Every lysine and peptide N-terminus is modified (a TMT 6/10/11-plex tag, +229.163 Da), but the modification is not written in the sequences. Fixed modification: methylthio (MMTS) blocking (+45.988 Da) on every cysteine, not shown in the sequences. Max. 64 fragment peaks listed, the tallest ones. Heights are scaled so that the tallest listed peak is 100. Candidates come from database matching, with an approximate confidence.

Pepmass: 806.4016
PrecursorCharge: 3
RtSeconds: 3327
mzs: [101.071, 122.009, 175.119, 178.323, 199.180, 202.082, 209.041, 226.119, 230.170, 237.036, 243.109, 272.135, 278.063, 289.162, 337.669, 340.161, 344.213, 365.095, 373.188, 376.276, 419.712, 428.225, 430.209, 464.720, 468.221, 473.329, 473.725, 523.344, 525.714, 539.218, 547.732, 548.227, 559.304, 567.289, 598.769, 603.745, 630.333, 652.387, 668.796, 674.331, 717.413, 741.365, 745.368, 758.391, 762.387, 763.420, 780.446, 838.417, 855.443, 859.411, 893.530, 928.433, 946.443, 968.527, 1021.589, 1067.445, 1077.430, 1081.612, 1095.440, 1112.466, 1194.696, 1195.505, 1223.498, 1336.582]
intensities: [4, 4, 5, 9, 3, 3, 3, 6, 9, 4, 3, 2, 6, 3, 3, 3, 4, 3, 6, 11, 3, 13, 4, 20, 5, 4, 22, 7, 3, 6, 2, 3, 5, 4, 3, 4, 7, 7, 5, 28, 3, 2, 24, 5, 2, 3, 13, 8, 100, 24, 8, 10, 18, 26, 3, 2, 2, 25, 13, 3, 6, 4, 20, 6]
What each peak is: y1 175.12; y2 289.16; y5 630.33; y6 758.39; y7 855.44; y7++ 428.23; y8 968.53; y9 1081.61; y10 1194.70; b1 344.21; b3 559.30; b4 674.33; b5 745.37; b6 859.41; b7 946.44; b8 1095.44; b9 1223.50; b10 1336.58; y2-NH3 272.14; y6-NH3 741.37; y7-NH3 838.42; y7-NH3++ 419.71; b7-H2O 928.43; b8-H2O 1077.43; a8 1067.45; a9 1195.51; NS internal 202.08; SC-CO internal 209.04; PQ internal 226.12; SC internal 237.04; QN internal 243.11; CQ internal 278.06; PQN internal 340.16; SCQ internal 365.10; PQNQ internal 468.22; PQNQV internal 567.29; imm(Q) 101.07; intact tag 230.17
Shortlist:
1. NTNDANSCQIIIPQNQVNR	secure
Chemical formula: C95[13C]4H166N31[15N]O34S2 | Mass error: +1.6 ppm | Bond coverage: 15 of 18 | Measured neutral mass: 2416.183 Da | Stretches of unproven order: T2-N3, N15-V17

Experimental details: Sample source (organism): Mus musculus. Experimental condition: strain: C57BL/6J; material: quadriceps muscle; extract: TiO2 phosphopeptide enrichment (acetyl-lysine flow-through); sex: male; mixed groups: young, aged, aged + Corylin, pooled reference. The digest was prepared with trypsin. The peptides were measured on Orbitrap Fusion Lumos.